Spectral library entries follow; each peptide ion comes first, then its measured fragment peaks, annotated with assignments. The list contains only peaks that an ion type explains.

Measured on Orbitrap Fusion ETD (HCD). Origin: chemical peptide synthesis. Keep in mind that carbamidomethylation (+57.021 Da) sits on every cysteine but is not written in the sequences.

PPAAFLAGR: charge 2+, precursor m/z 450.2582
120.08 [3][Imm-F]  141.10 [14][internal PA-CO]  158.09 [2][y1-NH3]  167.12 [4][a2]  169.10 [19][internal PA]
175.12 [5][y1]  195.11 [5][b2]  215.11 [1][y2-NH3]  232.14 [3][y2]  240.13 [13][internal PAA]
266.15 [5][b3]  286.15 [2][y3-NH3]  290.15 [1][internal AAF]  303.18 [10][y3]  309.19 [2][a4]
337.19 [4][b4]  387.20 [5][internal PAAF]  401.73 [81][y8^2]  416.26 [15][y4]  456.26 [1][a5]
484.25 [2][b5]  500.29 [3][internal PAAFL]  563.33 [24][y5]  571.32 [2][internal PAAFLA]  597.34 [1][b6]
634.37 [52][y6]  668.38 [1][b7]  705.40 [61][y7]  785.43 [3][y8-NH3]  802.46 [100][y8]
Probability correct: 0.99